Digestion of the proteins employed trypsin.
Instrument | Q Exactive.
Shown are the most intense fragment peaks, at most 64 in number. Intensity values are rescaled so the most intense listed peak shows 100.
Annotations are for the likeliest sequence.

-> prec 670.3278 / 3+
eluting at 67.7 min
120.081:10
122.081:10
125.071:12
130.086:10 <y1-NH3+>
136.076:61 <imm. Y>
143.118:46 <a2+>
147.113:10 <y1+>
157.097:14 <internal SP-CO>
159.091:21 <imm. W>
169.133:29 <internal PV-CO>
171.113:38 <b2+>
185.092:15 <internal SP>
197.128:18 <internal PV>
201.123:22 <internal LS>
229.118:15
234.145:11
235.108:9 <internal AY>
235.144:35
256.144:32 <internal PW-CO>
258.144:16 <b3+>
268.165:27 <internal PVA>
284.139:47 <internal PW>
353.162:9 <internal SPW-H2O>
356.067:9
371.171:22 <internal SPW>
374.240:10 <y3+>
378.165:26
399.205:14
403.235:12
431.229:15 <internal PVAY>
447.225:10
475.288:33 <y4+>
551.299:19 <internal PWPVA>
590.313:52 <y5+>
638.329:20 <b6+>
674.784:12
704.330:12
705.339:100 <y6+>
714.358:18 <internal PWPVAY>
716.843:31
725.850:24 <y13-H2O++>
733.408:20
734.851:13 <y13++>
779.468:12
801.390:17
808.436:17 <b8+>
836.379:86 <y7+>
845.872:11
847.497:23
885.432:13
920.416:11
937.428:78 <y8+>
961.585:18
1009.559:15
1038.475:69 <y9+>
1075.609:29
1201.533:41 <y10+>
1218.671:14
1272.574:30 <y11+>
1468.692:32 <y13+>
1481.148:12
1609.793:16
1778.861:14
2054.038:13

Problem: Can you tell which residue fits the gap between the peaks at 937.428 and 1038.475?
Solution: Subtraction gives 101.047, which matches the residue mass of threonine (T) (101.048).

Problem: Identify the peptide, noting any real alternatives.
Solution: GLSPWPVAYTTMDDTNLK
ID confidence: 0.99
Competing matches: none